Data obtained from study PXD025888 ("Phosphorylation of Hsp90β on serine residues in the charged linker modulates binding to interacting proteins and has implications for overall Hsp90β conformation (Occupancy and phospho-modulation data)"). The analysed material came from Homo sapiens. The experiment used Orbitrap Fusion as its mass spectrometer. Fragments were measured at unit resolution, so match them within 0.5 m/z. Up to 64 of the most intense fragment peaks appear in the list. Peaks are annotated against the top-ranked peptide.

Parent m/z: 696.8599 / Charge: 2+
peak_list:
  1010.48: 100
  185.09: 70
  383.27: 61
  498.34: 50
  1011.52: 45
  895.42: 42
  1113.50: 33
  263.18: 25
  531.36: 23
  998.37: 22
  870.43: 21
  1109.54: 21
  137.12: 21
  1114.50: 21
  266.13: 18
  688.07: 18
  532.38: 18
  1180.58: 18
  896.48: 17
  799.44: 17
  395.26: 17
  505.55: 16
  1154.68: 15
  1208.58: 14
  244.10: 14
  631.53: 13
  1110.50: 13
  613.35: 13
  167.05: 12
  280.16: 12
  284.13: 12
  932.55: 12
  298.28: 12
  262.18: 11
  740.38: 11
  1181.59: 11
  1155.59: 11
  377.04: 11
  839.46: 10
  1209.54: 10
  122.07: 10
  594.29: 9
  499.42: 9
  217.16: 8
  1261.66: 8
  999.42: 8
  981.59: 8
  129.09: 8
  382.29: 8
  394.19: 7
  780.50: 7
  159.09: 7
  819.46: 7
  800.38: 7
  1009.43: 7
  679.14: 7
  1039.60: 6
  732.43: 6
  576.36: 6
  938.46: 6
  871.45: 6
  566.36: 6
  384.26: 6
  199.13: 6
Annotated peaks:
m/z 185.09: y1
m/z 284.13: y2
m/z 383.27: y3
m/z 498.34: y4
m/z 613.35: y5
m/z 799.44: y6
m/z 870.43: y7
m/z 998.37: y8
m/z 1113.50: y9
m/z 280.16: b2
m/z 395.26: b3
m/z 594.29: b5
m/z 780.50: b6
m/z 895.42: b7
m/z 1010.48: b8
m/z 1109.54: b9
m/z 1208.58: b10
m/z 167.05: y1-H2O
m/z 266.13: y2-H2O
m/z 1261.66: y10-H2O
m/z 262.18: b2-H2O
m/z 263.18: b2-NH3
m/z 576.36: b5-H2O
m/z 566.36: a5
m/z 1180.58: a10
m/z 688.07: parent-H2O 2+
m/z 159.09: imm W
m/z 384.26: y3 isotope
m/z 499.42: y4 isotope
m/z 800.38: y6 isotope
m/z 871.45: y7 isotope
m/z 896.48: b7 isotope
m/z 999.42: y8 isotope
m/z 1011.52: b8 isotope
m/z 1110.50: b9 isotope
m/z 1114.50: y9 isotope
m/z 1209.54: b10 isotope
Top hit: IR(+10)DQAWDDVVR(+10) [0.99]
Theoretical neutral mass: 1391.7060 Da
Error: -0.6 ppm
Explained intensity: 73%
Backbone bonds with an ion: 9 of 10